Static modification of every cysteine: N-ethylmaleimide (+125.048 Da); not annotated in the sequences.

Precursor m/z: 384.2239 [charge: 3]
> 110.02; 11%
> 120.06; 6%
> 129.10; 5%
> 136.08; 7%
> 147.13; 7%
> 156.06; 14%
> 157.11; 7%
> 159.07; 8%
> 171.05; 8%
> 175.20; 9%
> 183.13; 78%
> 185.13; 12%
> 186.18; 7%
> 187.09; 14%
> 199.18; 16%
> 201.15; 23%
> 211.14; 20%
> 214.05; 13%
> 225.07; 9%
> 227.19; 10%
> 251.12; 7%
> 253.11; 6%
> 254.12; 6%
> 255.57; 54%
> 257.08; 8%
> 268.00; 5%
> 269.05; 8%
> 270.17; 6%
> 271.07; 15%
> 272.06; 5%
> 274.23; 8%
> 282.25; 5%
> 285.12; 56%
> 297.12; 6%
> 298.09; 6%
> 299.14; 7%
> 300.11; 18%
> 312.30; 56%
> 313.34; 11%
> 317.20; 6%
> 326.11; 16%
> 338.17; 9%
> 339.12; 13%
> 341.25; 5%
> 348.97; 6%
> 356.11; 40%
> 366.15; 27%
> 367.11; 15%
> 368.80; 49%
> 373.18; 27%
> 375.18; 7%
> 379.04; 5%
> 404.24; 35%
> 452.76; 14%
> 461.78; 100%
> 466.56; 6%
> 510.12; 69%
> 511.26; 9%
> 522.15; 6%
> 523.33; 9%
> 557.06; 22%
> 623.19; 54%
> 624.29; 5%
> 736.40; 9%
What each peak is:
ion	m/z
y1	175.20
y2	274.23
y3	373.18
y3²⁺	187.09
y4	510.12
y5	623.19
y5²⁺	312.30
y6	736.40
y6²⁺	368.80
y7²⁺	404.24
y8²⁺	461.78
y2-NH3	257.08
b5-H2O²⁺ or y4²⁺	255.57
immonium H	110.02
y5 isotope	624.29
Best hit: EVDAIIHVVR
Chance of being right: 0.99
Molecular formula: C51H87N15O15 | Precursor error: -0.6 ppm | Matched intensity: 45% | Bonds covered: 8 of 9 | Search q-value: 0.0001

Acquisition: The digestion used trypsin. Instrument: Orbitrap Fusion Lumos; fragmentation: HCD. Fragment m/z values are accurate only to about 0.5.